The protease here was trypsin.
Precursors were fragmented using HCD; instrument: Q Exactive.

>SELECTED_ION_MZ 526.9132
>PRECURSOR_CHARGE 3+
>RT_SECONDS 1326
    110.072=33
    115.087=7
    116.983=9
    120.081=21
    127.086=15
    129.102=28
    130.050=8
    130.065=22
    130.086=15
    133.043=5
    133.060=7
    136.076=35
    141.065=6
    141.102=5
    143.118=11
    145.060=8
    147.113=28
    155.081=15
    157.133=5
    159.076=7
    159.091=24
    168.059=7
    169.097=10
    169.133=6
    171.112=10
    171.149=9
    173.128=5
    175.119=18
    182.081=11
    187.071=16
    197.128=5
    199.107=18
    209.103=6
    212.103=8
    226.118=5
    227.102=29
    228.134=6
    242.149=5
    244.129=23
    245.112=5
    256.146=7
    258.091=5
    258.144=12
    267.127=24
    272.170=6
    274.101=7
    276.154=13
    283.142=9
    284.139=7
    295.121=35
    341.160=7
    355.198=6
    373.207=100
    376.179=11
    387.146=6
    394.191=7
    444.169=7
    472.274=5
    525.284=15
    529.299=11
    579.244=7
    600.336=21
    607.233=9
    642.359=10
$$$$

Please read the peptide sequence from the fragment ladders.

The 3+ precursor at m/z 526.9132 corresponds to a neutral mass of 1577.718 Da.

Here is the y series, read from the C-terminus and starting from water plus a proton (19.018):
y1 147.113: +128.095 = K
y2 276.154: +129.041 = E
y3 373.207: +97.053 = P
y4 472.274: +99.067 = V
y5 529.299: +57.025 = G
y6 600.336: +71.037 = A
Subtract the last y ion from the whole peptide (MH+): 978.39 = unidentified residues

b ions read from the N-terminal end; the starting point is a proton (1.007):
b2 155.081: +154.074 = a gap, perhaps G + P
b3 341.160: +186.079 = W
b4 444.169: +103.009 = C
b5 607.233: +163.064 = Y

Given the precursor mass, the b ion at 607.233 and the y ion at 600.336 break bonds that are 372.16 apart: tentatively W + W

Result: [154.074]WCY[372.16]AGVPEK, incomplete where a mass is shown.

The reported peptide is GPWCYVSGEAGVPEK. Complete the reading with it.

GP accounts for the 154.074 gap (calc. 154.074).
VSGE accounts for the 372.16 gap (calc. 372.164).
Total: 1577.718 Da calculated, 1577.718 Da from the precursor.

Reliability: 99%
Ion assignments: 127.086 is a2, 129.102 is y1-18, 130.086 is y1-17, 136.076 is imm Y, 147.113 is y1, 155.081 is b2, 159.091 is imm W, 226.118 is internal VSG-18, 228.134 is internal AGV, 244.129 is internal VSG, 256.146 is y5-18^2, 258.144 is y2-18, 274.101 is internal SGE, 276.154 is y2, 341.160 is b3, 355.198 is y3-18, 373.207 is y3, 387.146 is internal PWC, 444.169 is b4, 472.274 is y4, 529.299 is y5, 600.336 is y6, 607.233 is b5